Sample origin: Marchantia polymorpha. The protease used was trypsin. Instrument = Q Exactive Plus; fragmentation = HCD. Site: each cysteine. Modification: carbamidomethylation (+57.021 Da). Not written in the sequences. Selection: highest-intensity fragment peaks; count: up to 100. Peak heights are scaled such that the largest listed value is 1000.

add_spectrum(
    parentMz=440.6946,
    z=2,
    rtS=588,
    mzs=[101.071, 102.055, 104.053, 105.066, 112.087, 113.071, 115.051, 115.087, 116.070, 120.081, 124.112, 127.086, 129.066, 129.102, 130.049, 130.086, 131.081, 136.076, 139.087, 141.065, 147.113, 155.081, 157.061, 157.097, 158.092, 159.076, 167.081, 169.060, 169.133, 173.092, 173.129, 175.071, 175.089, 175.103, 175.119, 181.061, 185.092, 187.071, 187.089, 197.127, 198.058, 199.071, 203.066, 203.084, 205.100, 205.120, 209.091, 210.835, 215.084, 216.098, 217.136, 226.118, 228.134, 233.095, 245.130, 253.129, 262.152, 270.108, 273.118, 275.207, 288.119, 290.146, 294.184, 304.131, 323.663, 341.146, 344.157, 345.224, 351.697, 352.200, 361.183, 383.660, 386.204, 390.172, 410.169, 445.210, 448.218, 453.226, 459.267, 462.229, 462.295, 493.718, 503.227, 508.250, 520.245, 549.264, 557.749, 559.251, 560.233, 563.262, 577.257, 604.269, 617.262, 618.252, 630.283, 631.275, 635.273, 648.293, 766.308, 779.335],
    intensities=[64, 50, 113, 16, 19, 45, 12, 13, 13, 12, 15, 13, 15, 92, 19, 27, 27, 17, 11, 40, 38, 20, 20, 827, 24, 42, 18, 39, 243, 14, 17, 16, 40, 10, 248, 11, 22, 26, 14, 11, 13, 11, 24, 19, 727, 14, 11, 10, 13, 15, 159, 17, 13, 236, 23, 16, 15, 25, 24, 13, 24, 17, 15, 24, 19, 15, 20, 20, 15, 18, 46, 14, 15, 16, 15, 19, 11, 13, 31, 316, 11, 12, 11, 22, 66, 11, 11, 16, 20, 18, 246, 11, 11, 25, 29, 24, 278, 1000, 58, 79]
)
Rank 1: TMADTADR
Assignment confidence: 0.99
Mods: none | Intensity explained: 54% | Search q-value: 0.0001 | Precursor neutral mass: 879.375 Da
Peaks accounted for:
648.29 y6
205.10 a2
462.23 y4
175.12 y1
577.26 y5
233.10 b2
104.05 M immonium
779.34 y7
361.18 y3
159.08 int. AD-CO
175.09 int. MA-CO
630.28 y6-H2O
187.07 int. AD
270.11 int. ADT-H2O
304.13 b3
288.12 int. ADT
158.09 y1-NH3
273.12 y2-NH3
344.16 y3-NH3
155.08 int. TA-H2O
560.23 y5-NH3
203.08 int. MA
112.09 R-NH3 immonium
290.15 y2
390.17 y7²⁺
559.25 y5-H2O
173.09 int. TA
215.08 b2-H2O